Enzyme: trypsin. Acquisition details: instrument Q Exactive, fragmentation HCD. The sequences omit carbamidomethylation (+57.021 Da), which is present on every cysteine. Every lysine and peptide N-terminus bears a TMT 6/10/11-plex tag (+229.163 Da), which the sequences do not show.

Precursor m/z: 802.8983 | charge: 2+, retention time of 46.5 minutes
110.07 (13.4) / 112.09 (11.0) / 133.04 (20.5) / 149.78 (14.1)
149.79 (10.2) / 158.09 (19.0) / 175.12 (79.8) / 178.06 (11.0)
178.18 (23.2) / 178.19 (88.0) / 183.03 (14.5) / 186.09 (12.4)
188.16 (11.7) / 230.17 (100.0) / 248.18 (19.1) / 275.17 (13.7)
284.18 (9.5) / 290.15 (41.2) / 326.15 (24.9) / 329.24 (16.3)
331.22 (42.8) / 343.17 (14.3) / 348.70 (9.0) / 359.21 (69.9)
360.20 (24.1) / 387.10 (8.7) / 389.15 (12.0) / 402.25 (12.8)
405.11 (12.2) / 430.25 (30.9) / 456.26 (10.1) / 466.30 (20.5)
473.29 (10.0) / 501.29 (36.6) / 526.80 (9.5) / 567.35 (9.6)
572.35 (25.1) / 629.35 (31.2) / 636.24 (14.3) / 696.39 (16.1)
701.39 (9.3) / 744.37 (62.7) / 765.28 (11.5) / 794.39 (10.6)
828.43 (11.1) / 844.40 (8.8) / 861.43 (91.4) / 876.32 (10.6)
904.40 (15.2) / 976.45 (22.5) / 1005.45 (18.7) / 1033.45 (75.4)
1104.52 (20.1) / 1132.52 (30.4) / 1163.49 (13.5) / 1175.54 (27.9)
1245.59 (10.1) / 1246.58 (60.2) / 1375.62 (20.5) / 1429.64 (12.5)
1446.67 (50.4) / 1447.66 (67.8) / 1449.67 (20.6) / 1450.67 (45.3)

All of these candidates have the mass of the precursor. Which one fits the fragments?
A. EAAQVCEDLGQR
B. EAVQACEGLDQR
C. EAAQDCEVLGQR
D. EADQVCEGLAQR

C

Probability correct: 0.99
Peaks accounted for: R-17 immonium at 112.09; C(cam) immonium at 133.04; y1-17 at 158.09; y1 at 175.12; int(GQ) at 186.09; tag ion at 230.17; a1 at 331.22; y3-17 at 343.17; b1 at 359.21; y3 at 360.20; int(DCE-18) at 387.10; int(CEV) at 389.15; a2 at 402.25; int(DCE) at 405.11; b2 at 430.25; y4-17 at 456.26; y4 at 473.29; b3 at 501.29; y5 at 572.35; b4 at 629.35; y6 at 701.39; b5 at 744.37; prec-17^2+ at 794.39; y7-17 at 844.40; y7 at 861.43; b6 at 904.40; y8 at 976.45; a7 at 1005.45; b7 at 1033.45; y9 at 1104.52; b8 at 1132.52; y10 at 1175.54; b9 at 1245.59; y11 at 1246.58